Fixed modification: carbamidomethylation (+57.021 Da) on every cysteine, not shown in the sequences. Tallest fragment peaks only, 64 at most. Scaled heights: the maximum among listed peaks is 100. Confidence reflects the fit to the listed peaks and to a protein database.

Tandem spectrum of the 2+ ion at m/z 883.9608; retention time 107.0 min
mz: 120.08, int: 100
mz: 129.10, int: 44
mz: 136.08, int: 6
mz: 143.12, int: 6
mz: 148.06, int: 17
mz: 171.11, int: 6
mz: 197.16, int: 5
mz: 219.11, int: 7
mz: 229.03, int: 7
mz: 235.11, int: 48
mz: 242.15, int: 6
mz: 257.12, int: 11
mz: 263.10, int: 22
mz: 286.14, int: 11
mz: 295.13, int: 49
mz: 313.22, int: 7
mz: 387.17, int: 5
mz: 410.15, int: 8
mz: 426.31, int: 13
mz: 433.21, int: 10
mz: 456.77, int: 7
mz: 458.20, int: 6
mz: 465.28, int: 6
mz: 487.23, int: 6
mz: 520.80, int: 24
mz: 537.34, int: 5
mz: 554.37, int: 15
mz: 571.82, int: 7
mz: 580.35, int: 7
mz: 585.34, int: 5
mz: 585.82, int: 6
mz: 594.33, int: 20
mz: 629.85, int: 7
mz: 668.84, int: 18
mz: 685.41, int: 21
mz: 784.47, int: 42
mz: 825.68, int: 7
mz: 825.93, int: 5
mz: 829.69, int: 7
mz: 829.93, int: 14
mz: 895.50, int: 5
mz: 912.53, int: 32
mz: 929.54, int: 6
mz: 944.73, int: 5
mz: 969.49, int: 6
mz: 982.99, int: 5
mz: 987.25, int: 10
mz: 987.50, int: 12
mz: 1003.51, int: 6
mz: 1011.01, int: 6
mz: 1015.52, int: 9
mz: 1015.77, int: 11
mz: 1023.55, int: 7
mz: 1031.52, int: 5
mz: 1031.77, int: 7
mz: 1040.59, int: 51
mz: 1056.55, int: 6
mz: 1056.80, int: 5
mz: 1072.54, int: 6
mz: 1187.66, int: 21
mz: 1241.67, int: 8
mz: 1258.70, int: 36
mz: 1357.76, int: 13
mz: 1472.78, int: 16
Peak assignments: y1 +E = 148.06, y2 +F = 295.13, y3 +D = 410.15, b3 +KAL = 313.22, b4 +L = 426.31, b5 +Q = 554.37, b6 +M = 685.41, b7 +V = 784.47, b8 +Q = 912.53, b8++ = 456.77, b9 +Q = 1040.59, b9++ = 520.80, b10 +F = 1187.66, b10++ = 594.33, b11 +A = 1258.70, b11++ = 629.85, b12 +V = 1357.76, b13 +D = 1472.78, b5-NH3 = 537.34, b8-NH3 = 895.50, b9-NH3 = 1023.55, b10-NH3++ = 585.82, b11-NH3 = 1241.67, internal-AV-CO = 143.12, internal-AV = 171.11, internal-FA = 219.11, internal-DF-CO = 235.11, internal-LQ = 242.15, internal-QQ = 257.12, internal-DF = 263.10, internal-AVD = 286.14, internal-FAVD = 433.21, internal-QMVQ = 487.23, imm(F) = 120.08
Peptide candidates:
- KALLQMVQQFAVDFE (confidence 99%)
Mods: none; Elemental formula: C81H127N19O23S; Theoretical neutral mass: 1765.9073 Da; Error: -0.1 ppm; Backbone bonds with an ion: 12 of 14; Stretches of unproven order: K1-L3

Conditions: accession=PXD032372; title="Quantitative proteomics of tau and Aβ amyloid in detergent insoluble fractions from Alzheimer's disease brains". Sample species: Homo sapiens. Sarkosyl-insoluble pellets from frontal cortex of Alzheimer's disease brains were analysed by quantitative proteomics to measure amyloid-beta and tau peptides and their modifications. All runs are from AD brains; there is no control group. Proteins were cut into peptides with Lys-N. The mass spectrometer used was Orbitrap Eclipse, with HCD as the fragmentation method.